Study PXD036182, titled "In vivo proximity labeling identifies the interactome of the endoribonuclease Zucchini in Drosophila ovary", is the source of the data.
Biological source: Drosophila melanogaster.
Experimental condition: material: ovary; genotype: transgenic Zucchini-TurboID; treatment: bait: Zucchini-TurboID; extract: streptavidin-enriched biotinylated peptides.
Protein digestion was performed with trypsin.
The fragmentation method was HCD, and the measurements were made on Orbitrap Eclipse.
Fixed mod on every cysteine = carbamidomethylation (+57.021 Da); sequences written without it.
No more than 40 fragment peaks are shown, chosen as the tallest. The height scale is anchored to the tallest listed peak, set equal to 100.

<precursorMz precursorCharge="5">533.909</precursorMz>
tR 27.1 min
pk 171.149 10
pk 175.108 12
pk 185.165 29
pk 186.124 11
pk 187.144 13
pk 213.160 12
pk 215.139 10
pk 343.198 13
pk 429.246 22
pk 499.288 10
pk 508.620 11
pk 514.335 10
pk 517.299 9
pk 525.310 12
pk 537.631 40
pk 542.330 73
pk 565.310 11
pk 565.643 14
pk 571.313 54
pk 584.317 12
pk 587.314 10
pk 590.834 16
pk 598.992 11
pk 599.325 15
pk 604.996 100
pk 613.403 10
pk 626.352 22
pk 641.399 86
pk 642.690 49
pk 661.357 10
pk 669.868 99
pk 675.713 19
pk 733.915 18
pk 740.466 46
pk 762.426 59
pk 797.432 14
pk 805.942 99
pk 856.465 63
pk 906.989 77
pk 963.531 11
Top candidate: AKASAIVVITTSGKSAFQVSKYRPR
Conf.: high
Modifications: none; Calculated mass: 2664.5075 Da; Share of listed intensity explained: 90%; Bond coverage: 13 of 24; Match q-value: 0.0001; Source protein: Pyruvate kinase (Pyk, O62619); Protein positions: 425-449; Residues the ladder does not order: A1-A5, Q18-R25
Fragment annotation: 604.996 = y16+++, 805.942 = y14++, 669.868 = y11++, 641.399 = b7, 906.989 = y16++, 542.330 = b6, 856.465 = y15++, 762.426 = y13++, 571.313 = y15+++, 642.690 = y17+++, 740.466 = b8, 537.631 = y14+++, 185.165 = internal IV-CO, 429.246 = b5, 626.352 = y10++, 675.713 = y18+++, 733.915 = y12++, 590.834 = y9++, 797.432 = y14-NH3++, 343.198 = internal ASAI, 187.144 = internal IT-CO, 213.160 = internal IV, 186.124 = internal GK, 963.531 = y17++, 508.620 = y13+++, 514.335 = a6, 215.139 = internal IT, 613.403 = a7, 661.357 = y11-NH3++, 517.299 = y8++